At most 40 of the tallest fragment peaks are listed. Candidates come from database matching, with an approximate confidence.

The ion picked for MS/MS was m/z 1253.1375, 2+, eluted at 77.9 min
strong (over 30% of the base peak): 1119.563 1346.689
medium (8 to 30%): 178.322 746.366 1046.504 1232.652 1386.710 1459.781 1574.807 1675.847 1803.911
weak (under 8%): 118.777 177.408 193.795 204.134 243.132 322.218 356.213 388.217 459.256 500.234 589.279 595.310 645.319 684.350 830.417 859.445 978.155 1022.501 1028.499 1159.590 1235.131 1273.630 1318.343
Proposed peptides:
  IELSSTAQTDINLPYITADASGPK 0.99
Formula: C109H177N27O40 | Explained intensity: 86% | Precursor neutral mass: 2504.260 Da | Residues the ladder does not order: I1-E2, S4-A7, A18-D19, S21-K24
Peak assignments: 388.217 = y_4+, 459.256 = y_5+, 645.319 = y_7+, 746.366 = y_8+, 859.445 = y_9+, 1022.501 = y_10+, 1119.563 = y_11+, 1232.652 = y_12+, 1346.689 = y_13+, 1459.781 = y_14+, 1574.807 = y_15+, 1675.847 = y_16+, 1803.911 = y_17+, 243.132 = b_2+, 356.213 = b_3+, 830.417 = b_8+, 1046.504 = b_10+, 1159.590 = b_11+, 1273.630 = b_12+, 1386.710 = b_13+, 684.350 = b_7-H2O+, 1028.499 = b_10-H2O+

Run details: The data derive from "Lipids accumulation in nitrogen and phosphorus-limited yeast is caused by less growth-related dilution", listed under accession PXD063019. Species in the dataset: Yarrowia lipolytica and Rhodotorula toruloides. Experimental condition: strain: IFO0880; material: cells; method: label-free data-dependent acquisition, Orbitrap Fusion Lumos. Protein cleavage by trypsin. Fragmentation was done with HCD.